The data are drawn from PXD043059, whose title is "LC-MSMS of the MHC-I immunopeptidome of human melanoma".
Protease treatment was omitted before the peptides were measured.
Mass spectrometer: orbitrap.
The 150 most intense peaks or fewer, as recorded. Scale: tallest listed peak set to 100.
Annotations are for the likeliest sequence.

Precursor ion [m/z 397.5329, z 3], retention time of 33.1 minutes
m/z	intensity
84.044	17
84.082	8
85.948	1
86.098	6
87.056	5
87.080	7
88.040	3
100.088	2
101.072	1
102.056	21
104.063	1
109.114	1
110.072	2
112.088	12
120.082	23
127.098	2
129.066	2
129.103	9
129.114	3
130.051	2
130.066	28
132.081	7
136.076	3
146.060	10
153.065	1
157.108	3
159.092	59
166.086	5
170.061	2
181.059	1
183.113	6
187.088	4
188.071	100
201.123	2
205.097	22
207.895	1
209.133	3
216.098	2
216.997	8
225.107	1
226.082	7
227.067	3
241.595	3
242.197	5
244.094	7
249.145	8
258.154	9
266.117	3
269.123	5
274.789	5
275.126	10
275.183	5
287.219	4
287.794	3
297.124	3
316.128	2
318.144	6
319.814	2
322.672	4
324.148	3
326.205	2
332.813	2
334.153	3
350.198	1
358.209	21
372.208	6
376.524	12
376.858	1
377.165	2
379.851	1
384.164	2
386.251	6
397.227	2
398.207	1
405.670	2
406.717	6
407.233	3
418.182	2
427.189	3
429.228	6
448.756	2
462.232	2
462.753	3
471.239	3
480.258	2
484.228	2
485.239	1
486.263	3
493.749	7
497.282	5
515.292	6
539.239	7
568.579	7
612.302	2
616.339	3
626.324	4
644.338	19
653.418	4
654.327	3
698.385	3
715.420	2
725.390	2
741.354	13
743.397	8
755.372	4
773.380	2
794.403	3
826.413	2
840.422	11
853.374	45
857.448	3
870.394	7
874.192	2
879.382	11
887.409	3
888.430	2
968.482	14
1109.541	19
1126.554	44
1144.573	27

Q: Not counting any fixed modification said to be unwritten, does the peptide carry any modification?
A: None.

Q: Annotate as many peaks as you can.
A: 84.044 -> immonium E-H2O, 84.082 -> immonium K-NH3, 87.056 -> immonium N, 102.056 -> immonium E, 112.088 -> immonium R-NH3, 129.114 -> a1, 159.092 -> immonium W, 187.088 -> y1-H2O, 205.097 -> y1, 249.145 -> b4-H2O²⁺, 258.154 -> b2, 316.128 -> y2-H2O, 322.672 -> b5²⁺, 372.208 -> b6²⁺, 386.251 -> b3, 429.228 -> b7²⁺, 485.239 -> b8-NH3²⁺, 493.749 -> b8²⁺, 497.282 -> b4-H2O, 515.292 -> b4, 616.339 -> a5, 626.324 -> b5-H2O, 644.338 -> b5, 725.390 -> b6-H2O, 743.397 -> b6, 840.422 -> b7-NH3, 857.448 -> b7, 968.482 -> b8-H2O

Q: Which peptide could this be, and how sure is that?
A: RTKEEVNEW, confident

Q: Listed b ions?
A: b2, b3, b4, b5, b6, b7 and b8.

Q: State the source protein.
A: mRNA turnover protein 4 homolog (MRTO4, Q9UKD2), residues 107 to 115.